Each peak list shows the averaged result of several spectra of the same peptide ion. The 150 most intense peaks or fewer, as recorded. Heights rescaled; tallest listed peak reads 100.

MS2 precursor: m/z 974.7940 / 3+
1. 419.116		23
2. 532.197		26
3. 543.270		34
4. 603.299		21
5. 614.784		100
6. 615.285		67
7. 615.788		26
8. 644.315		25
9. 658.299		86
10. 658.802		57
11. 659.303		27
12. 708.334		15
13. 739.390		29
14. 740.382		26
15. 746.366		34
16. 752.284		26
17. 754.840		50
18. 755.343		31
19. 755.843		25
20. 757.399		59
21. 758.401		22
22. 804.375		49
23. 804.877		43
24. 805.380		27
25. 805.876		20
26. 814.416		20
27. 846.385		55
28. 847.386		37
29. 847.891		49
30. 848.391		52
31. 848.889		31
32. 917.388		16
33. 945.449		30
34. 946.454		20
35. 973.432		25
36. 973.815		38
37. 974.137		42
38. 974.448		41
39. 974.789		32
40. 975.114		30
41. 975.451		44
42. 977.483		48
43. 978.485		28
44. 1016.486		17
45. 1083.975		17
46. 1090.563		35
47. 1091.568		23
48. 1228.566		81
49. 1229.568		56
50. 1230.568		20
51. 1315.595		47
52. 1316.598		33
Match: QATLETLGYLC(cam)EEVSPDAVDQDQVNK [very likely]
Modifications: carbamidomethylation on C11 | Molecular formula: C123H196N32O48S | Monoisotopic mass: 2921.3600 Da | Intensity explained: 67%
Identified fragments: 419.116: int. C(cam)EE; 532.197: int. LC(cam)EE; 543.270: b5; 603.299: y5; 614.784: y11^2; 615.285: y11^2+i; 615.788: y11^2+2i; 644.315: b6; 658.299: y12^2; 658.802: y12^2+i; 659.303: y12^2+2i; 739.390: b7-18; 740.382: b7-18+i; 757.399: b7; 758.401: b7+i; 814.416: b8; 846.385: y7; 847.386: y7+i; 945.449: y8; 946.454: y8+i; 974.789: p^3; 975.114: p^3+i; 975.451: p^3+2i; 977.483: b9; 978.485: b9+i; 1016.486: y9; 1090.563: b10; 1091.568: b10+i; 1228.566: y11; 1229.568: y11+i; 1230.568: y11+2i; 1315.595: y12; 1316.598: y12+i

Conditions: The sample under study is from Zea mays. Spectra were acquired by CID fragmentation.